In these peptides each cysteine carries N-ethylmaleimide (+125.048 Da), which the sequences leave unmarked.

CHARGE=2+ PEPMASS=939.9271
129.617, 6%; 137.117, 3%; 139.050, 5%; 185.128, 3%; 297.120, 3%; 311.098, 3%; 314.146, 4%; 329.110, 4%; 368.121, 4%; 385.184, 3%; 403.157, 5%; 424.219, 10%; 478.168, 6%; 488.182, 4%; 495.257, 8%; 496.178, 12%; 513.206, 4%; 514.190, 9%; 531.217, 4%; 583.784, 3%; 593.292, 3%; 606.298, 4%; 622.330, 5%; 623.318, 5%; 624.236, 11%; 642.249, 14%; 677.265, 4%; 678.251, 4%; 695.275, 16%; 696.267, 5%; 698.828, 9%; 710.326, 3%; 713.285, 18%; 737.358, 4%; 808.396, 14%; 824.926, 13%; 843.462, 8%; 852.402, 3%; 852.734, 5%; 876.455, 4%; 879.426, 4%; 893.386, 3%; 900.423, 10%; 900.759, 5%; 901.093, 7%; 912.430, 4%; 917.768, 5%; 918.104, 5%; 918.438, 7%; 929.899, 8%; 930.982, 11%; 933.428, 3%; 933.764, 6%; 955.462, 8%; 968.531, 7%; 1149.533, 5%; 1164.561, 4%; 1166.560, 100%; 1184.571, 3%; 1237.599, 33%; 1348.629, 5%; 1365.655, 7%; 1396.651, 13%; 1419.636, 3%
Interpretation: (+42.01)-GGGDGQQAPNFGQQAGGYK
Match confidence: toss-up, 45%
Not ruled out: other, toss-up, 55%
Matched peaks: y4 424.22, y5 495.26, y6 623.32, y8 808.40, y9 955.46, y11 1166.56, y11(2+) 583.78, y12 1237.60, y13 1365.66, b4 329.11, b6 514.19, b7 642.25, b8 713.29, y11-NH3 1149.53, y13-NH3 1348.63, b2-H2O 139.05, b4-H2O 311.10, b5-H2O 368.12, b6-H2O 496.18, b7-H2O 624.24, b8-H2O 695.28, internal GQQ 314.15, internal GQQA 385.18

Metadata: The biological source of the sample is Drosophila melanogaster. Experimental condition: strain: S2R+; material: cells; silac mix: Hakai knockdown (heavy) vs lacZ control knockdown (light), forward. Digestion protease: trypsin. For these measurements the instrument was Q Exactive Plus and fragmentation was done by HCD.